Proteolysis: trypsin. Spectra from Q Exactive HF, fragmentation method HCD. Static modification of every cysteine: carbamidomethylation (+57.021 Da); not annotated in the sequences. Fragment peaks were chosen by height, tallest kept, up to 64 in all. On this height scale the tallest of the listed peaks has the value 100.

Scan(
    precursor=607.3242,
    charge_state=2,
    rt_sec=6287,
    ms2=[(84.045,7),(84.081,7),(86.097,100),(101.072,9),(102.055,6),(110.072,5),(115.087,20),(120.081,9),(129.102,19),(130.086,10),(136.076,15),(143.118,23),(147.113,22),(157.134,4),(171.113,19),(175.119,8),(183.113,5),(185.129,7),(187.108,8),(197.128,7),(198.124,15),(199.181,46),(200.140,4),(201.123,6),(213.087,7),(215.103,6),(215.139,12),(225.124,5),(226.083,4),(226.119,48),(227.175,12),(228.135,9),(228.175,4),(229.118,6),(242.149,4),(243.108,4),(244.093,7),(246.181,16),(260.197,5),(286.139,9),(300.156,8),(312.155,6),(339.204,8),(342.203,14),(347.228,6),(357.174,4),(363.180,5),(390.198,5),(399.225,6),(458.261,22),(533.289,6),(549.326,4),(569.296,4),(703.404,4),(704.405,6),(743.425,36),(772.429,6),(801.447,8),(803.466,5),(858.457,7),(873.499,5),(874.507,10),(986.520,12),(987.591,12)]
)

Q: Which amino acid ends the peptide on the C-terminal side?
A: Arginine, symbol R.

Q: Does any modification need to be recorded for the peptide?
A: Negative.

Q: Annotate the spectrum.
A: 175.119 (y1+); 363.180 (y3+); 533.289 (y5+); 743.425 (y7+); 858.457 (y8+); 986.520 (y9+); 228.135 (b2+); 200.140 (a2+); 84.045 (imm. Q-NH3); 86.097 (imm. L/I); 101.072 (imm. Q)

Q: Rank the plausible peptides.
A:
  INQDPLGIMGR [0.99]

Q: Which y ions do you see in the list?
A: y1, y3, y5, y7, y8 and y9.

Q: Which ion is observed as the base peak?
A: The peak at m/z 86.097 comes from imm. L/I, that is, the immonium ion of leucine or isoleucine.

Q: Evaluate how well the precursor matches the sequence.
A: From the calculated m/z, 607.3215, an error of +4.4 ppm follows.